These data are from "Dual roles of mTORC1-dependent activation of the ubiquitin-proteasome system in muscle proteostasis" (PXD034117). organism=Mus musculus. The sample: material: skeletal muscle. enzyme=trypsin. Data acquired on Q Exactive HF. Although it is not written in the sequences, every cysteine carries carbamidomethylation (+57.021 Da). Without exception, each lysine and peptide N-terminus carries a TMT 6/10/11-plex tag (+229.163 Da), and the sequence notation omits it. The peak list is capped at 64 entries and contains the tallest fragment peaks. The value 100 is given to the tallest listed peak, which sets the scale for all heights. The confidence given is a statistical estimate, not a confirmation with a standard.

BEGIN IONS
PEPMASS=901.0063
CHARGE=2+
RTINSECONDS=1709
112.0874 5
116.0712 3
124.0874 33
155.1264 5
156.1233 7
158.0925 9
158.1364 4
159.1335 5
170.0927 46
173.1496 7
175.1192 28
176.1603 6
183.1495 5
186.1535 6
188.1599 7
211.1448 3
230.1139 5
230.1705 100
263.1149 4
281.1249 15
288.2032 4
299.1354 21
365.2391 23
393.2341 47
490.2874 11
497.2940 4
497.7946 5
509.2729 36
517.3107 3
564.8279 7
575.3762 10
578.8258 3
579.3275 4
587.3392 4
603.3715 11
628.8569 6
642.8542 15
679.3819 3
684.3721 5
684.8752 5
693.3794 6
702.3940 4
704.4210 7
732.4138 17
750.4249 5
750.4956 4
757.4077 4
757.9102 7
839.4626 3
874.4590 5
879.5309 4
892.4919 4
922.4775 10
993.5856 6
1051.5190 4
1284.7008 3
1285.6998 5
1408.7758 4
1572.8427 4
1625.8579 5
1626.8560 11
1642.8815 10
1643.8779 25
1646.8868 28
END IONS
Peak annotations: 175.1192 [y1 +R], 288.2032 [y2 +L], 517.3107 [y4 +TQ], 922.4775 [y7 +NYQ], 1051.5190 [y8 +E], 1408.7758 [y9 +K], 393.2341 [b1 +Y], 750.4956 [b2 +K], 879.5309 [b3 +E], 993.5856 [b4 +N], 578.8258 [b5(2+) +Y], 1284.7008 [b6 +Q], 642.8542 [b6(2+)], 693.3794 [b7(2+) +T], 757.4077 [b8(2+) +Q], 158.0925 [y1-NH3], 684.3721 [b7-H2O(2+)], 365.2391 [a1], 892.4919 [precursor-NH3(2+)], 112.0874 [Imm-R-NH3], 230.1705 [whole tag], 579.3275 [b5(2+) 13C], 684.8752 [b7-H2O(2+) 13C], 1285.6998 [b6 13C]
Putative peptide: YKENYQTQLR
Confidence in the match: almost certain, 99%
Monoisotopic mass: 1799.9936 Da; Cleavages seen: 9 of 9; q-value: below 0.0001; Protein: Nebulin-related-anchoring protein (Nrap, Q80XB4); Protein positions: 405-414; Species: Mus musculus